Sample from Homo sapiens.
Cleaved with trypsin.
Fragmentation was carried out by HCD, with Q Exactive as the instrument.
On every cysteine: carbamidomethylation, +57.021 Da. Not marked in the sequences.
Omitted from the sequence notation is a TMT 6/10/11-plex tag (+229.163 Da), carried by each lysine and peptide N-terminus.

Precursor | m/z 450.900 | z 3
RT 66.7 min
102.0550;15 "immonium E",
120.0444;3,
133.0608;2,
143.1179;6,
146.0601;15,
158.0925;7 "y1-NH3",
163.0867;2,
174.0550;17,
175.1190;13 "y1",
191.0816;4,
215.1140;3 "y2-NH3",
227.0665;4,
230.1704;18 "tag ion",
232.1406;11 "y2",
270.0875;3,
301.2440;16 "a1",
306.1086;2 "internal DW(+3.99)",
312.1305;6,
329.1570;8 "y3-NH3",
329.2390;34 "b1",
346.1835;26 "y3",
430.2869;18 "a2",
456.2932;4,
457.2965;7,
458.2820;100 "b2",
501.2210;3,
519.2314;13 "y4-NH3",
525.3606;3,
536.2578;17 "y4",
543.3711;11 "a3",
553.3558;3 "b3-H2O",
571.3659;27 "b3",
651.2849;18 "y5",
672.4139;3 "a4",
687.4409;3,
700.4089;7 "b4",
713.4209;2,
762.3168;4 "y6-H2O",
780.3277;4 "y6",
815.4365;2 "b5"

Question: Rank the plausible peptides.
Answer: VELEDW(+3.99)NGR (90%)

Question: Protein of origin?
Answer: Fibrinogen gamma chain (FGG, P02679), residues 274 to 282.

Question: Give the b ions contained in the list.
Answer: b1, b2, b3, b4 and b5.